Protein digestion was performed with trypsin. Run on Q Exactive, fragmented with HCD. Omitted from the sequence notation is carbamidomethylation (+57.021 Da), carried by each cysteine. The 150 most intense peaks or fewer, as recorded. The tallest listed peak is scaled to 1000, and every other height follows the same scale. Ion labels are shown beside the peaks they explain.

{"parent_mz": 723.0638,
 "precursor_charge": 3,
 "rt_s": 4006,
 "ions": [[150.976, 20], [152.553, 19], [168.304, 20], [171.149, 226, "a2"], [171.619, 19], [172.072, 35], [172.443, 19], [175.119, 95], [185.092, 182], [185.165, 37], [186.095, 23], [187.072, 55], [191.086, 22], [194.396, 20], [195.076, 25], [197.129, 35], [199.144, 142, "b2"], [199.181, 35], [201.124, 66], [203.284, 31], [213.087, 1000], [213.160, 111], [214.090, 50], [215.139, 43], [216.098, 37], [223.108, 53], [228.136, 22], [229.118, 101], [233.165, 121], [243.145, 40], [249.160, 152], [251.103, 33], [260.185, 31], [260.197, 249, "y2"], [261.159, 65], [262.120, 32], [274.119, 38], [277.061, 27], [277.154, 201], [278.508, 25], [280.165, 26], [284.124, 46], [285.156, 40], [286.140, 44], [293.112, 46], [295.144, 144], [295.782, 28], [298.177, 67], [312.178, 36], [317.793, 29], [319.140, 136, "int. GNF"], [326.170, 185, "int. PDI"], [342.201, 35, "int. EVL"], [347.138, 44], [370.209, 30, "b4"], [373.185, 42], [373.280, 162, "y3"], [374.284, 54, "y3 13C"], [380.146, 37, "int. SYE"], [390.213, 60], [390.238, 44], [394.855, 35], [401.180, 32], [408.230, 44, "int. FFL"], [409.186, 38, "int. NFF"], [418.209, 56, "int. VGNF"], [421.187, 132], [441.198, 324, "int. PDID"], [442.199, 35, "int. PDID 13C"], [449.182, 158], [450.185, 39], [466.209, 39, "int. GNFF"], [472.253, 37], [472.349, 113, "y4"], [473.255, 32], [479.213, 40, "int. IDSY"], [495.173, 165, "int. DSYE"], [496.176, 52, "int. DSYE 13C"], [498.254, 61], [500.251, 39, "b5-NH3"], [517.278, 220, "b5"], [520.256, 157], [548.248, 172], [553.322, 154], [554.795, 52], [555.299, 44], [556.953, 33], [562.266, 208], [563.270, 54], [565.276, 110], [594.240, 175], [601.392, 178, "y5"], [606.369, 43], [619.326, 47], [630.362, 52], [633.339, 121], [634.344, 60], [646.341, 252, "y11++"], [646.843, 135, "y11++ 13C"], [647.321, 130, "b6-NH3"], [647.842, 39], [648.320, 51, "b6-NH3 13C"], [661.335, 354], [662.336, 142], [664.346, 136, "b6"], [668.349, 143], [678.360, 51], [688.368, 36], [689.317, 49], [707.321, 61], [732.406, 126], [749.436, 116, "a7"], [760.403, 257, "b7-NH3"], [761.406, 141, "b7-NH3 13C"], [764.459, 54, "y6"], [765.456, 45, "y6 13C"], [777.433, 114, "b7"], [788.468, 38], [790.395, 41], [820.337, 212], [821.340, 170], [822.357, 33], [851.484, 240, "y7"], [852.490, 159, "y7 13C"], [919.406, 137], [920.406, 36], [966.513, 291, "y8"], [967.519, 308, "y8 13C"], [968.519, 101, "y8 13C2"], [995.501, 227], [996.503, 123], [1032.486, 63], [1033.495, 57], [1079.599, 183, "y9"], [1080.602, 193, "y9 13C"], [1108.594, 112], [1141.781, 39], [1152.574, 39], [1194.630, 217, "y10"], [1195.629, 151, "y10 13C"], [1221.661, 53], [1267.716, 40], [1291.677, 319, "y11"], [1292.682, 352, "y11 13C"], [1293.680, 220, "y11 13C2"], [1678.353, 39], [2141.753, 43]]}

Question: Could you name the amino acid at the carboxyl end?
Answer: Lysine, symbol K.

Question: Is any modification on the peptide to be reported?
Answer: Nope.

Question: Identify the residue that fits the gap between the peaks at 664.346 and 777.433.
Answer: They sit 113.087 apart, and that matches leucine or isoleucine (L/I) (residue mass 113.084).

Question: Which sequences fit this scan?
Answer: {"VVGNFFLVPDIDSYEVLLK": "high"}

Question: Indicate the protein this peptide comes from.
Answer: CheC, inhibitor of MCP methylation (Cthe_0492, A3DCQ1, Acetivibrio thermocellus), residues 182 to 200.

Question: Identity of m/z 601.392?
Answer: You are looking at y5 at m/z 601.392, which corresponds to the last 5 residues (EVLLK), charge 1+.

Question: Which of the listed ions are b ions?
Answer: b2, b4, b5, b6 and b7.

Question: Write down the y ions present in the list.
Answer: y2, y3, y4, y5, y6, y7, y8, y9, y10 and y11.